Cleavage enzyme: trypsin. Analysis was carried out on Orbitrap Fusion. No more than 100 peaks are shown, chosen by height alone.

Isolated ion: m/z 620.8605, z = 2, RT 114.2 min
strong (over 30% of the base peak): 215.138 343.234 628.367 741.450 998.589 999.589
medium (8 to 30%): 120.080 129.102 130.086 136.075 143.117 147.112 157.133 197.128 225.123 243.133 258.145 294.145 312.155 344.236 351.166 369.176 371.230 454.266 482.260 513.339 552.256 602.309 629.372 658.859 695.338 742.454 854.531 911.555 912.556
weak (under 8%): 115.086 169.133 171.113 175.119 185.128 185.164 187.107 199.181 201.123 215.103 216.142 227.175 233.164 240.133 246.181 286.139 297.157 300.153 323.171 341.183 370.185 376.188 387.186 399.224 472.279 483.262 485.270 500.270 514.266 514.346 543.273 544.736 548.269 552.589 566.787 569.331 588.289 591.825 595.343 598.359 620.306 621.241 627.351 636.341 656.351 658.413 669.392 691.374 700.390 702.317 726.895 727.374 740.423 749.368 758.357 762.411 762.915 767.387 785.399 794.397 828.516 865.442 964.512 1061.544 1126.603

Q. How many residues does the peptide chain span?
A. Number of residues: 12.

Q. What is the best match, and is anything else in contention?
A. ELSGLLDGIPVK
Probability: 99%
Other possibilities: -

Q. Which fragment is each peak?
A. 147.11 -> y(1)+ | 246.18 -> y(2)+ | 343.23 -> y(3)+ | 513.34 -> y(5)+ | 628.37 -> y(6)+ | 741.45 -> y(7)+ | 371.23 -> y(7)++ | 854.53 -> y(8)+ | 911.56 -> y(9)+ | 998.59 -> y(10)+ | 243.13 -> b(2)+ | 387.19 -> b(4)+ | 500.27 -> b(5)+ | 785.40 -> b(8)+ | 129.10 -> y(1)-H2O+ | 130.09 -> y(1)-NH3+ | 225.12 -> b(2)-H2O+ | 312.16 -> b(3)-H2O+ | 369.18 -> b(4)-H2O+ | 482.26 -> b(5)-H2O+ | 595.34 -> b(6)-H2O+ | 767.39 -> b(8)-H2O+ | 215.14 -> a(2)+ | 472.28 -> a(5)+ | 143.12 -> internal-GL-CO | 169.13 -> internal-PV-CO | 171.11 -> internal-GL | 197.13 -> internal-PV | 199.18 -> internal-LL-CO | 201.12 -> internal-LS | 227.18 -> internal-LL | 240.13 -> internal-LSG-H2O | 258.15 -> internal-LSG | 286.14 -> internal-LDG | 399.22 -> internal-GLLD | 216.14 -> a(2)+ isotope | 344.24 -> y(3)+ isotope | 483.26 -> b(5)-H2O+ isotope | 514.35 -> y(5)+ isotope | 629.37 -> y(6)+ isotope | 742.45 -> y(7)+ isotope | 912.56 -> y(9)+ isotope | 999.59 -> y(10)+ isotope

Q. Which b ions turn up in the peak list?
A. b2, b4, b5 and b8.

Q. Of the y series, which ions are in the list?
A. y1, y2, y3, y5, y6, y7, y8, y9 and y10.

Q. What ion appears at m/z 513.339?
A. m/z 513.339 is assigned as y(5)+, that is, the last 5 residues (GIPVK), charge 1+.

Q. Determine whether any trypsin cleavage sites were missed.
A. The peptide contains none.